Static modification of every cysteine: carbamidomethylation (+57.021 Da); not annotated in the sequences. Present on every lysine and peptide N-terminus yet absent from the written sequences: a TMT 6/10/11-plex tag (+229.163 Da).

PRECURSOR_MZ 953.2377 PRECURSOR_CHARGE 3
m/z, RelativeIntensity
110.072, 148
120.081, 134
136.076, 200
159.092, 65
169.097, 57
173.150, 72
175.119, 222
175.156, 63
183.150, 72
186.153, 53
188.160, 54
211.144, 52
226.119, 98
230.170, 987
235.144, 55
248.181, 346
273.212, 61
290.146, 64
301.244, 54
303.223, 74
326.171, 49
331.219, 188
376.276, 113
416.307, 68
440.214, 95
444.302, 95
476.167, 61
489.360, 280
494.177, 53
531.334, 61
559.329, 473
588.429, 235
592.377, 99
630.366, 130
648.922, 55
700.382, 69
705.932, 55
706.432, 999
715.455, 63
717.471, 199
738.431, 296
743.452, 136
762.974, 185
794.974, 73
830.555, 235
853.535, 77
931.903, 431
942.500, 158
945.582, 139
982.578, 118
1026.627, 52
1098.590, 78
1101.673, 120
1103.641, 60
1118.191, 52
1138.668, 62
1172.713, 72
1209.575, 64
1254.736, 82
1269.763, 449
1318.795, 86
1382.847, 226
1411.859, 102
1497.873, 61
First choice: TIDALM(ox)KLDLPAGVDIEVKL
Probability correct: 99%
Modified residues: oxidation on M6
Elemental formula: C121[13C]12H228N25[15N]3O37S
Precursor mass error: +2.0 ppm
Matched intensity: 56%
Protein match: Small ribosomal subunit protein uS10 (rpsJ, Q31PV6)
Taxon: Synechococcus elongatus
Measured neutral mass: 2856.691 Da
Residues the ladder does not order: M6-L8, G13-V14, K19-L20
Explained peaks: [(489.360, "y2+ +KL"), (588.429, "y3+ +V"), (717.471, "y4+ +E"), (830.555, "y5+ +I"), (945.582, "y6+ +D"), (1101.673, "y8+ +GV"), (1172.713, "y9+ +A"), (1269.763, "y10+ +P"), (1382.847, "y11+ +L"), (1497.873, "y12+ +D"), (331.219, "b1+ +T"), (444.302, "b2+ +I"), (559.329, "b3+ +D"), (630.366, "b4+ +A"), (743.452, "b5+ +L"), (738.431, "b9++"), (794.974, "b10++ +L"), (1411.859, "b9-CH4SO+"), (303.223, "a1+"), (416.307, "a2+"), (531.334, "a3+"), (715.455, "a5+"), (931.903, "parent-CH4SO+++"), (226.119, "int. PAG"), (326.171, "int. DLP"), (440.214, "int. PAGVD"), (230.170, "cleaved tag")]

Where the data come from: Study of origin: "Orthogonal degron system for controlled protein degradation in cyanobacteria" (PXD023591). Biological source: Synechococcus elongatus PCC 7942 = FACHB-805. Sample details: strain: PCC 7942; method: TMT labelling, nanoLC-MS/MS Q Exactive HF-X, HCD DDA; mixed conditions: uninduced, 2 h induced, 4 h induced degron system (3 replicates each). Proteins were cut into peptides with trypsin.